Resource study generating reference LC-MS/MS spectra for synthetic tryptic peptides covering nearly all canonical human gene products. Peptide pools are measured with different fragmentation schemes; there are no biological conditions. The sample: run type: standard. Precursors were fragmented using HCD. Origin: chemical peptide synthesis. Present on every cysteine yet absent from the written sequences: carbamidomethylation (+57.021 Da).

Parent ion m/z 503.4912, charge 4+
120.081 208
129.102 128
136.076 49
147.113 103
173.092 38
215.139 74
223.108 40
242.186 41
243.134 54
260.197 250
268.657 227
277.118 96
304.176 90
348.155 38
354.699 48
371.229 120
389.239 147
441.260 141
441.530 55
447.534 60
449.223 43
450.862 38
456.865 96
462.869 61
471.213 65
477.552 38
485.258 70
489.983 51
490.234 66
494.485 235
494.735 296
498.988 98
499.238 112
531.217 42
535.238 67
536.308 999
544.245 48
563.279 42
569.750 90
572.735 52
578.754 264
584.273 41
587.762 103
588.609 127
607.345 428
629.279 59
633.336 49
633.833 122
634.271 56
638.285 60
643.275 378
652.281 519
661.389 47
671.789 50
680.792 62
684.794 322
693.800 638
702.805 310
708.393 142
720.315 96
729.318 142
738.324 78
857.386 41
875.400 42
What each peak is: 147.113: y1, 260.197: y2, 389.239: y3, 536.308: y4, 268.657: y4^2+, 607.345: y5, 304.176: y5^2+, 708.393: y6, 354.699: y6^2+, 243.134: b2, 875.400: b7, 544.245: b9^2+, 587.762: b10^2+, 652.281: b11^2+, 702.805: b12^2+, 738.324: b13^2+, 129.102: y1-18, 242.186: y2-18, 371.229: y3-18, 857.386: b7-18, 535.238: b9-18^2+, 578.754: b10-18^2+, 643.275: b11-18^2+, 693.800: b12-18^2+, 729.318: b13-18^2+, 215.139: a2, 498.988: prec-18^4+, 499.238: prec-17^4+, 173.092: int(TA), 277.118: int(FE), 348.155: int(AFE), 120.081: imm. F
Proposed peptide: EIHQETHPDSETAFEIK
Conf.: confident, 99%
Molecular formula: C87H131N23O32 | Theoretical neutral mass: 2009.9330 Da | Matched intensity: 69% | Bond coverage: 10 of 16 | Residues whose order the peaks leave open: E1-I2, H3-H7, P8-D9